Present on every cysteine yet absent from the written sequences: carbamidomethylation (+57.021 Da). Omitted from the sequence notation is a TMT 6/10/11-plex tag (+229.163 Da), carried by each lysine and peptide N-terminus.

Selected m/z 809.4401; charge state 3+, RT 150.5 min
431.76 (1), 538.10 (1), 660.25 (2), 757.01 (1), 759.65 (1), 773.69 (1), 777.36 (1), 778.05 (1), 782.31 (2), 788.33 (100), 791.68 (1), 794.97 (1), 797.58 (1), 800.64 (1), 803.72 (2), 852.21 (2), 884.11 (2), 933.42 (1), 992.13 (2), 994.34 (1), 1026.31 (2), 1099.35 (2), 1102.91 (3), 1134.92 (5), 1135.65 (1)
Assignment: DVTDCLLIEM[+15.9949]EKEK (confidence 0.90)
Formula: C96[13C]12H183N20[15N]3O34S2; Explained intensity: 3%; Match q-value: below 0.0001; From protein: Cytochrome P450 2E1 (Cyp2e1, P05182); Residues: 264-277; Taxon: Rattus norvegicus; Stretches of unproven order: D1-D4, C5-K14
What each peak is: y10 2+ (884.11), b4 (660.25)

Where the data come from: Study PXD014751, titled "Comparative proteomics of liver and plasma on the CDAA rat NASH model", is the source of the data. The sample material stems from Rattus norvegicus. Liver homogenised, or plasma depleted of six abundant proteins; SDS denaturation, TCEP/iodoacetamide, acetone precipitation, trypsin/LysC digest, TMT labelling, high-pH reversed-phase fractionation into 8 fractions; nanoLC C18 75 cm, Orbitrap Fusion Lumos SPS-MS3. Conditions of this sample: strain: Han Wistar (RjHan:WI); time: 12 weeks on diet; diet: CDAA and CSAA animals mixed in one TMT plex. Protease used: trypsin. These are CID spectra acquired on Orbitrap Fusion Lumos. Fragment tolerance: 0.5 m/z.